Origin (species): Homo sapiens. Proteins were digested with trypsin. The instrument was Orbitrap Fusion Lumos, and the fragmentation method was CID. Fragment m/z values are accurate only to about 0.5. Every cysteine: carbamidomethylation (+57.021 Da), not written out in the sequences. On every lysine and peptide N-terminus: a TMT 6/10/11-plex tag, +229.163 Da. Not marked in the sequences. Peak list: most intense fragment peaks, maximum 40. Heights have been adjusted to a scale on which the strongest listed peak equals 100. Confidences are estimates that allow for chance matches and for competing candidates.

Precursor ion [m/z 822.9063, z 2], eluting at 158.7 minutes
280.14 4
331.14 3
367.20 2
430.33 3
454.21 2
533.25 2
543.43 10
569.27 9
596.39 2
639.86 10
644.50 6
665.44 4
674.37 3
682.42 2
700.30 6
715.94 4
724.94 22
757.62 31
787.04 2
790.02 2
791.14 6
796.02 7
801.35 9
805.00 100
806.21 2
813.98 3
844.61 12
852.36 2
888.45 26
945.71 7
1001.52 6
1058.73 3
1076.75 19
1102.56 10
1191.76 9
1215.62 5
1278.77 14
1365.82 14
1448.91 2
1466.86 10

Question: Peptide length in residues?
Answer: 13 residues.

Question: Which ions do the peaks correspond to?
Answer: {"280.14": "y2 +TC", "367.20": "y3 +S", "454.21": "y4 +S", "569.27": "y5 +D", "700.30": "y6 +M", "801.35": "y7 +T", "888.45": "y8 +S", "1001.52": "y9 +L", "1102.56": "y10 +T", "1215.62": "y11 +L", "430.33": "b2 +SI", "543.43": "b3 +L", "644.50": "b4 +T", "757.62": "b5 +L", "844.61": "b6 +S", "945.71": "b7 +T", "1076.75": "b8 +M", "1191.76": "b9 +D", "1278.77": "b10 +S", "1365.82": "b11 +S", "1466.86": "b12 +T", "682.42": "y6-H2O", "1058.73": "b8-H2O", "1448.91": "b12-H2O", "813.98": "p-H2O^2"}

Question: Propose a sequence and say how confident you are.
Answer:
- SILTLSTMDSSTC [0.99]

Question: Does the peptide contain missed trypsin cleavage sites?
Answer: Zero.

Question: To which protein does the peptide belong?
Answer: Phospholipid-transporting ATPase IF (ATP11B, Q9Y2G3), residues 1165 to 1177.

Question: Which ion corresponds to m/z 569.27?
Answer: The identity of the m/z 569.27 peak is y5: the last 5 residues (DSSTC), charge 1+.